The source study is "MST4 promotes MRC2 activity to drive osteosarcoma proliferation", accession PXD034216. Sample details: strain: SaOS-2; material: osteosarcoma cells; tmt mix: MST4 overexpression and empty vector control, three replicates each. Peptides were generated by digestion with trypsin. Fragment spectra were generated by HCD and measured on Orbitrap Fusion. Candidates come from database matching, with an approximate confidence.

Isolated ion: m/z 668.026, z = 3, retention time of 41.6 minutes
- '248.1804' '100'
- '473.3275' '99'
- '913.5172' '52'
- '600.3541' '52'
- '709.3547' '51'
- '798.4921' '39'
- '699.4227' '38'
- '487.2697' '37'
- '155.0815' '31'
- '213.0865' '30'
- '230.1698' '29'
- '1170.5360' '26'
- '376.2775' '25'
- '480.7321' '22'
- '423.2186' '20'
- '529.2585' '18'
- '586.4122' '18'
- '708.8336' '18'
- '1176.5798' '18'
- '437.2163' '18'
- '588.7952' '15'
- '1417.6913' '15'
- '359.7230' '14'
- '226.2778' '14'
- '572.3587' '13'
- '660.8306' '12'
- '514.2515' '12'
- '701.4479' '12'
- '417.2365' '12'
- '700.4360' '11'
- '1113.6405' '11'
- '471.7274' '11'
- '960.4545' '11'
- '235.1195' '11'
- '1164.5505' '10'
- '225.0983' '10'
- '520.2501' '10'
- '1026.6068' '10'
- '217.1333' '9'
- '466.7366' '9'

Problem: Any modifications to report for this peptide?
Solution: Yes, namely a TMT 6/10/11-plex tag on the N-terminus and a TMT 6/10/11-plex tag on K13.

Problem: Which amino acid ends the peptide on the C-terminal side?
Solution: Lysine (K)

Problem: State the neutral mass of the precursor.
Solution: The calculation (m/z − 1.00728) × 3 returns 2001.056 Da.

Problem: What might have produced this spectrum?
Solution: [TMT6plex]-RDENESPFPDIPK[TMT6plex]
P(correct): 99%

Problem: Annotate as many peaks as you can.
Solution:
y(1)	376.2775
y(2)	473.3275
y(3)	586.4122
y(5)	798.4921
b(5)++	437.2163
b(6)	960.4545
b(6)++	480.7321
b(7)++	529.2585
b(10)++	708.8336
b(6)-H2O++	471.7274
b(7)-H2O++	520.2501
tag ion	230.1698

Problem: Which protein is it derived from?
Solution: Protein mono-ADP-ribosyltransferase PARP4 (PARP4, Q9UKK3), residues 1181 to 1193.

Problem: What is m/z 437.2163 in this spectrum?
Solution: The ion observed at m/z 437.2163 is b(5)++. It represents the first 5 residues (RDENE), charge 2+.